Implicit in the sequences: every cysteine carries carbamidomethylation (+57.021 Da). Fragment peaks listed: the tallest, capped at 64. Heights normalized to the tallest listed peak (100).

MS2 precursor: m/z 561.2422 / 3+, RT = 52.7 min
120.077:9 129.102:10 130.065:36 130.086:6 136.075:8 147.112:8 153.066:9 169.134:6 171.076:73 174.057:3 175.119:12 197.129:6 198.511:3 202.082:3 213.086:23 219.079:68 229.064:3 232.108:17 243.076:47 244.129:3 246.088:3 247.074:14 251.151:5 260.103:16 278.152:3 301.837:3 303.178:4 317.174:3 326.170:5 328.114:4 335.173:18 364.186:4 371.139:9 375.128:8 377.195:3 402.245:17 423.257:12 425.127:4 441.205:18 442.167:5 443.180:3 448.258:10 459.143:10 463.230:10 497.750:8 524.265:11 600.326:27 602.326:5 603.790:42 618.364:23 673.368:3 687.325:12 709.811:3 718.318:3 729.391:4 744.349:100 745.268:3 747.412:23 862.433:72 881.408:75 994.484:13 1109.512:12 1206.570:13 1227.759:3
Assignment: DMNDPDIHGYFMAR 99%
Elemental formula: C72H104N20O23S2 | Monoisotopic mass: 1680.7025 Da | Matched intensity: 47% | Backbone bonds with an ion: 10 of 13 | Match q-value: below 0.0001 | Protein match: Methyltransferase (SMACR_03857, A0A8S9A429) | Position in protein: 349-362 | Species: Sordaria macrospora | Residues the ladder does not order: D1-M2, N3-D4, M12-A13
Fragment matches: 136.075: immonium Y; 175.119: y(1); 213.086: int DP; 219.079: a(2); 229.064: b(2)-H2O; 246.088: int MN; 247.074: b(2); 251.151: int IH; 326.170: int PDI; 328.114: int DPD; 377.195: y(3); 441.205: y(7)++; 463.230: int PDIH; 497.750: y(8)++; 524.265: y(4); 603.790: y(10)++; 687.325: y(5); 709.811: y(12)-NH3++; 718.318: y(12)++; 744.349: y(6); 881.408: y(7); 994.484: y(8); 1109.512: y(9); 1206.570: y(10)

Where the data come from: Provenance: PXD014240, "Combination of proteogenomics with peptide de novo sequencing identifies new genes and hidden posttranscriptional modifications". Organism: Sordaria macrospora. The peptides result from digestion with trypsin.